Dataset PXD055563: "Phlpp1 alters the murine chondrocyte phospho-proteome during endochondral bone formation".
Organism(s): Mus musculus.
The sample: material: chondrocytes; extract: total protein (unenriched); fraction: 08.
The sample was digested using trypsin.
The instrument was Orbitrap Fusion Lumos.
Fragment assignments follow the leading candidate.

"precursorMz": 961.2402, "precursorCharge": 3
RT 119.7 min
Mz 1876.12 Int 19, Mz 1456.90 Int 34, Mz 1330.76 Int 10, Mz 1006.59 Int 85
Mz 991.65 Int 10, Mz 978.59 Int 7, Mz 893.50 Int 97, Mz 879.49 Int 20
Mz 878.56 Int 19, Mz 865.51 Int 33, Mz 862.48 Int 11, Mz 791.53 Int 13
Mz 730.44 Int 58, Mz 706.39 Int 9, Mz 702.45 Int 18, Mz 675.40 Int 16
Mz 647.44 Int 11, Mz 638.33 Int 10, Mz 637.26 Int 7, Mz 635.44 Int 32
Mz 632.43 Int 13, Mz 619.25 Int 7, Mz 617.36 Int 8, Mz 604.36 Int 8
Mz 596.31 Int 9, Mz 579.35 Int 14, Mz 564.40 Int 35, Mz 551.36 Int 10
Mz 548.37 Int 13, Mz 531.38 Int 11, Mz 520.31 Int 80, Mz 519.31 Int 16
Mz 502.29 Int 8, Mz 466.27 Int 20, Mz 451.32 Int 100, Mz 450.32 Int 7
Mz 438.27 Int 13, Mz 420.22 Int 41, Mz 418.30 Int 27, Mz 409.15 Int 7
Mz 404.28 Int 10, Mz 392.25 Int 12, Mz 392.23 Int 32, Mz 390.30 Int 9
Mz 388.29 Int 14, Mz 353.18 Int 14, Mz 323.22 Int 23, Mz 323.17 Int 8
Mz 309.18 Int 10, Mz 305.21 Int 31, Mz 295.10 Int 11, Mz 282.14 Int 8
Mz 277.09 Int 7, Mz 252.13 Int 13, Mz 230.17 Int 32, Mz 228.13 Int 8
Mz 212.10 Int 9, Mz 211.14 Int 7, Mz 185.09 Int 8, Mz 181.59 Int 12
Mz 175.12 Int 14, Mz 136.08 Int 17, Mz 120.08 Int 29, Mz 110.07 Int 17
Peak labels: 451.32 y1 +K[TMTpro]; 564.40 y2 +L; 635.44 y3 +A; 791.53 y5 +GV; 878.56 y6 +S; 991.65 y7 +L; 1456.90 y12; 1876.12 y17; 392.25 b1 +[TMTpro]-S; 520.31 b2 +Q; 617.36 b3 +P; 730.44 b4 +L; 893.50 b5 +Y; 1006.59 b6 +L; 502.29 b2-H2O; 702.45 a4; 865.51 a5; 978.59 a6; 185.09 internal-PS; 211.14 internal-PL; 228.13 internal-GVA; 252.13 internal-PPG; 282.14 internal-PPS; 323.17 internal-PGPA; 353.18 internal-APPS; 420.22 internal-PPGPA; 466.27 internal-PPSAL; 579.35 internal-PPSALL; 136.08 imm Y; 305.21 cleaved tag
Proposed peptide: [TMTpro]-SQPLYLPPGPAPPSALLSGVALK[TMTpro] [very strong]
Elemental formula: C123[13C]14H223N27[15N]4O35; Calculated mass: 2880.6974 Da; Precursor mass error: +0.5 ppm; Intensity explained: 65%; Bond coverage: 13 of 22; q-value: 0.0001; From protein: Protein PRRC2A (Prrc2a, Q7TSC1); Protein positions: 1877-1899; Neutral mass: 2880.699 Da; Residues the ladder does not order: P7-A11, P12-L16, G19-V20